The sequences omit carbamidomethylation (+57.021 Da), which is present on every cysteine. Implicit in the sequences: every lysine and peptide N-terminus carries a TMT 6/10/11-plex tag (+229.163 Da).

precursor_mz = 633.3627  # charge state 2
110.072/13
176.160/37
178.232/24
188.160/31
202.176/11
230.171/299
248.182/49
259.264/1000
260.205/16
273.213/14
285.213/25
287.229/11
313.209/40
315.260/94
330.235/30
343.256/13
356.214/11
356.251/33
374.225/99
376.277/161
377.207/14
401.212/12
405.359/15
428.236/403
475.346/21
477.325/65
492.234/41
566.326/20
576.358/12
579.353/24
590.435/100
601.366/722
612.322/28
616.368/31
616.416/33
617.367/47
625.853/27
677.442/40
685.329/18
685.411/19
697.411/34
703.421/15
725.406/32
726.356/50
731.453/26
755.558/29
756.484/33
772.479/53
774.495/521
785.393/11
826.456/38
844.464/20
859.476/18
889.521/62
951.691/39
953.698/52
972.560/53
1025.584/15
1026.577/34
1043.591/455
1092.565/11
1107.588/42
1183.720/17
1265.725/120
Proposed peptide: M[Oxidation]DPSLTK
Match probability: 99%
Mods: oxidation on M1; Formula: C49[13C]8H98N10[15N]2O17S; Error: +0.5 ppm; Bonds covered: 5 of 6; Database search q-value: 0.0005; Taxon: Bacillus subtilis; Precursor neutral mass: 1264.711 Da; Order taken from the database: S4-L5
Peak identities: [(601.366, "parent-CH4SO++"), (774.495, "y5"), (428.236, "b2-CH4SO"), (230.171, "intact tag"), (376.277, "y1"), (1265.725, "parent"), (477.325, "y2"), (889.521, "y6"), (492.234, "b2"), (677.442, "y4"), (826.456, "b6-CH4SO"), (756.484, "y5-H2O"), (725.406, "b5-CH4SO"), (612.322, "b4-CH4SO"), (377.207, "b1")]

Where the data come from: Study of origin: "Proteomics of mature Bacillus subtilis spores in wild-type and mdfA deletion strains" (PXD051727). Sample source (organism): Bacillus subtilis PY79. Sample details: strain: PY79; material: mature spores; extract: high pH reversed-phase peptide fraction; fraction: 3. Enzyme: trypsin. The instrument in this experiment was Orbitrap Fusion.